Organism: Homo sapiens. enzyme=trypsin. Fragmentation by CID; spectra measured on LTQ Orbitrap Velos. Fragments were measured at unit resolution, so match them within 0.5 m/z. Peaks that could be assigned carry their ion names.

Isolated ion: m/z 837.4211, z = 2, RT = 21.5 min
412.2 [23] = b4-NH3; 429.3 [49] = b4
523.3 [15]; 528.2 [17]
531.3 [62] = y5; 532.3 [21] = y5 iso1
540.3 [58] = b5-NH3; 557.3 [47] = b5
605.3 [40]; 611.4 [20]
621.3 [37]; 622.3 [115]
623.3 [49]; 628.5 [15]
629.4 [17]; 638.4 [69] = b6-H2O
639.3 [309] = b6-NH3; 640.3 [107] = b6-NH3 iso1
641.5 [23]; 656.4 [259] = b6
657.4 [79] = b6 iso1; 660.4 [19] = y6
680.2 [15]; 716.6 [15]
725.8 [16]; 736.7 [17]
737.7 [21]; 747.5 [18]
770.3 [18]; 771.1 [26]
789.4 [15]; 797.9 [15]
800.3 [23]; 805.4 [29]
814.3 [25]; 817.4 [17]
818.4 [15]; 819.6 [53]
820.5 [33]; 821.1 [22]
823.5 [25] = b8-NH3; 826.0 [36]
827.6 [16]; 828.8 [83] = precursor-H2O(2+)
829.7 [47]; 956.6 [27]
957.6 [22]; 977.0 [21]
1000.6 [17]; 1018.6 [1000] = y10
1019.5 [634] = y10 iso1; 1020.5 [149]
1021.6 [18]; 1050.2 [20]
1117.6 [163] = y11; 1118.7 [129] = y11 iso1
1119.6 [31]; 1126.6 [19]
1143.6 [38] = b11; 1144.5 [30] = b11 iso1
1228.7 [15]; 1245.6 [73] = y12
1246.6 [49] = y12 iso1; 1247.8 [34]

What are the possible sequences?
{"SNNLQVPSSSEPSSLK": 0.99}

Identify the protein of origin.
Frizzled-6 (FZD6, O60353), residues 666 to 681.

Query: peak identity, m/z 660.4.
The ion at m/z 660.4 is y6, corresponding to the last 6 residues (EPSSLK), charge 1+.

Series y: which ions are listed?
y5, y6, y10, y11 and y12.